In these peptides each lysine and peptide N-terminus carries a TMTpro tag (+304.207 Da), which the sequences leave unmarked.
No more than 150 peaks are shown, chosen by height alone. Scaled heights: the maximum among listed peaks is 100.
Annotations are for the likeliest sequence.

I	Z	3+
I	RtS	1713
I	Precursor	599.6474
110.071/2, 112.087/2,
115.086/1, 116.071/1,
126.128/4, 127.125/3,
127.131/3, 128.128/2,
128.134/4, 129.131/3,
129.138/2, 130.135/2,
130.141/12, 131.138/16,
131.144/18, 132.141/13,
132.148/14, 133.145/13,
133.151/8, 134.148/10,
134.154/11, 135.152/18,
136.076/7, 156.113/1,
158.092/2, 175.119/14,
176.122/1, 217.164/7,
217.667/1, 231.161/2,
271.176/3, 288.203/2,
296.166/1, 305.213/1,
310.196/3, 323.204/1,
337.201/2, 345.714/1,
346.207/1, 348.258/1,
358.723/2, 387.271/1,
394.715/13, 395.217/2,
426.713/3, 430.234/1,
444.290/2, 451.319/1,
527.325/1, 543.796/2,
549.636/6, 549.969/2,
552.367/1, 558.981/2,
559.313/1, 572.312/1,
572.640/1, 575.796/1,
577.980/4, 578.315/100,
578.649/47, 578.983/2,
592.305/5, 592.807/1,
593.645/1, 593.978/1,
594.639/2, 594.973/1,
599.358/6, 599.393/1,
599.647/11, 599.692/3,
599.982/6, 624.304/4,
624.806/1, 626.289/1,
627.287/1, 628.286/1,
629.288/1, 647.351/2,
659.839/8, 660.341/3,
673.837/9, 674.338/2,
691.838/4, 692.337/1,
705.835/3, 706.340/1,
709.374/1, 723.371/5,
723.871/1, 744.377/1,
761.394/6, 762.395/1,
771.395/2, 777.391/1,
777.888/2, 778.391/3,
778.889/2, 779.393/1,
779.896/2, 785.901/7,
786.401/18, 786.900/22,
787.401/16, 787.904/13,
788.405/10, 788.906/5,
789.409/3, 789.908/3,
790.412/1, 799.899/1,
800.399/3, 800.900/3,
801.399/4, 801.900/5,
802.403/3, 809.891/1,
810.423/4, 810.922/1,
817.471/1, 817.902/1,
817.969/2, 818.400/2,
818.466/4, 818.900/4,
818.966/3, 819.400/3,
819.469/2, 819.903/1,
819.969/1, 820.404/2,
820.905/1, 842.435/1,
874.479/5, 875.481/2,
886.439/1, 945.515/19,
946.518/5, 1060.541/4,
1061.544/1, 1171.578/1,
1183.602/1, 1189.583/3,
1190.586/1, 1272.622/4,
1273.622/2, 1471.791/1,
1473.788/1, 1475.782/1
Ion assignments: {"175.119": "y1 +R", "288.203": "y2 +I", "387.271": "y3 +V", "761.394": "y6 +D(-18.01)NY", "874.479": "y7 +L", "945.515": "y8 +A", "1060.541": "y9 +D", "1189.583": "y10 +E", "231.161": "b1++ +R", "426.713": "b4++ +M(+15.99)ED", "624.304": "b8++", "705.835": "b9++ +Y", "158.092": "y1-NH3", "271.176": "y2-NH3", "647.351": "y5-NH3", "1171.578": "y10-H2O", "1272.622": "y11-CH4SO", "296.166": "b2-NH3++", "1183.602": "b8-CH4SO", "578.315": "p-CH4SO+++", "593.645": "p-H2O+++", "593.978": "p-NH3+++", "599.647": "p+++", "112.087": "immonium R-NH3", "136.076": "immonium Y", "305.213": "intact tag", "126.128": "tag reporter", "127.125": "tag reporter", "127.131": "tag reporter", "128.128": "tag reporter", "128.134": "tag reporter", "129.131": "tag reporter", "129.138": "tag reporter", "130.135": "tag reporter", "130.141": "tag reporter", "131.138": "tag reporter", "131.144": "tag reporter", "132.141": "tag reporter", "132.148": "tag reporter", "133.145": "tag reporter", "133.151": "tag reporter", "134.148": "tag reporter", "134.154": "tag reporter", "135.152": "tag reporter", "176.122": "y1 M+1", "578.649": "p-CH4SO+++ M+1", "578.983": "p-CH4SO+++ M+2", "599.982": "p+++ M+1", "624.806": "b8++ M+1", "706.340": "b9++ M+1", "762.395": "y6 M+1", "875.481": "y7 M+1", "946.518": "y8 M+1", "1061.544": "y9 M+1", "1190.586": "y10 M+1", "1273.622": "y11-CH4SO M+1"}
Candidate: RM(+15.99)EDALD(-18.01)NYVIR
Probability correct: 90%
Molecular formula: C71[13C]7H126N20[15N]2O24S
Precursor mass error: -0.4 ppm
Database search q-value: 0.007
Source protein: Propionyl-CoA carboxylase alpha chain, mitochondrial (Pcca, Q91ZA3)
Location: 461-472
Protein's organism: Mus musculus
Observed mass: 1795.920 Da
Stretches of unproven order: D7-N8

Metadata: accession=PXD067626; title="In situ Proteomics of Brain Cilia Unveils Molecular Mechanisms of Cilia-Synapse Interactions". Source organism: Mus musculus. Recorded for this sample: extract: streptavidin-enriched biotinylated proteins; fraction: fraction 4. Digestion of the proteins employed trypsin. Tandem mass spectra were obtained by HCD.